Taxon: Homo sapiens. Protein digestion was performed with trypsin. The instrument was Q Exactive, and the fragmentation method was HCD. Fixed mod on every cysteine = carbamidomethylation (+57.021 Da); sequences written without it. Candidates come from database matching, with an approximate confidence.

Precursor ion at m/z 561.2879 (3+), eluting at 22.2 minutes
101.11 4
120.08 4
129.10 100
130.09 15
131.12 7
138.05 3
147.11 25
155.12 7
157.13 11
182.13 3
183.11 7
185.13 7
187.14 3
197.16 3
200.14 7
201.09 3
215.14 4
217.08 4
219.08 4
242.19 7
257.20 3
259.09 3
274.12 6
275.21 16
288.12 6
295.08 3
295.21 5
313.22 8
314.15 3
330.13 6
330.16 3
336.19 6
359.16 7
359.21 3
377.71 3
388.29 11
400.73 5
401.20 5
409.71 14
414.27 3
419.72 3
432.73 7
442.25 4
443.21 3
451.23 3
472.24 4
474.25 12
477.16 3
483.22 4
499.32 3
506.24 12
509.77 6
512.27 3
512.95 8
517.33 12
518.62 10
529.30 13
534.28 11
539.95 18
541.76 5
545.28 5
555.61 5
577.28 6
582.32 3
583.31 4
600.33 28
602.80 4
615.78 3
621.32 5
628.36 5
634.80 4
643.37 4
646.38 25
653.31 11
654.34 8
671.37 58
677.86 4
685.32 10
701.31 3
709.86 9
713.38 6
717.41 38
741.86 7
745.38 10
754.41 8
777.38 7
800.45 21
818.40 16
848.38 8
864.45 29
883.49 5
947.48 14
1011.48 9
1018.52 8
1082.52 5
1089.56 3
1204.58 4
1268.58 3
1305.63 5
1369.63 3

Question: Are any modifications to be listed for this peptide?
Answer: Yes. To be listed: oxidation on M8 and oxidation on M9.

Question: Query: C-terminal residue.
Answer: It is lysine (K).

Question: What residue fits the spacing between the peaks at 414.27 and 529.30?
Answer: Measured gap 115.03 versus residue mass 115.03: a match to aspartate (D).

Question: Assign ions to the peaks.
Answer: y1 +K (147.11) | y2 +K (275.21) | y3 +L (388.29) | y4 +E (517.33) | y5 +E (646.38) | y6 +A (717.41) | y6 2+ (359.21) | y7 +M[Oxidation] (864.45) | y7 2+ (432.73) | y8 +M[Oxidation] (1011.48) | y8 2+ (506.24) | y9 +A (1082.52) | y9 2+ (541.76) | y10 2+ +A (577.28) | y11 +D (1268.58) | y11 2+ (634.80) | y12 +T (1369.63) | y12 2+ (685.32) | y13 2+ +I (741.86) | y14 2+ +A (777.38) | b2 +KA (200.14) | b3 +I (313.22) | b4 +T (414.27) | b5 +D (529.30) | b6 +A (600.33) | b7 +A (671.37) | b7 2+ (336.19) | b8 +M[Oxidation] (818.40) | b8 2+ (409.71) | b9 2+ +M[Oxidation] (483.22) | y1-H2O (129.10) | y1-NH3 (130.09) | y2-H2O (257.20) | y4-H2O (499.32) | y5-H2O (628.36) | y7-CH4SO (800.45) | y7-CH4SO 2+ (400.73) | y8-CH4SO (947.48) | y8-CH4SO 2+ (474.25) | y9-CH4SO (1018.52) | y9-CH4SO 2+ (509.77) | y10-CH4SO (1089.56) | y10-CH4SO 2+ (545.28) | y11-CH4SO (1204.58) | y11-CH4SO 2+ (602.80) | y12-CH4SO (1305.63) | y13-CH4SO 2+ (709.86) | y14-CH4SO 2+ (745.38) | b2-H2O (182.13) | b2-NH3 (183.11) | b3-H2O (295.21) | b5-NH3 (512.27) | b6-H2O (582.32) | b6-NH3 (583.31) | b7-NH3 (654.34) | b8-CH4SO (754.41) | a1 (101.11) | a7 (643.37) | p-CH4SO 3+ (539.95) | p-NH3 3+ (555.61) | int. AI-CO (157.13) | int. AI (185.13) | int. IT-CO (187.14) | int. AE (201.09) | int. IT (215.14) | int. TD (217.08) | int. AM[Oxidation] (219.08) | int. LK (242.19) | int. EE (259.09) | int. TDA (288.12) | int. M[Oxidation]M[Oxidation] (295.08) | int. AEE (330.13) | int. ITD (330.16) | int. TDAA (359.16) | int. AITD (401.20) | int. AEEL (443.21) | int. M[Oxidation]AEE (477.16)

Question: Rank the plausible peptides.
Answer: KAITDAAM[Oxidation]M[Oxidation]AEELKK
Confidence: secure, 99%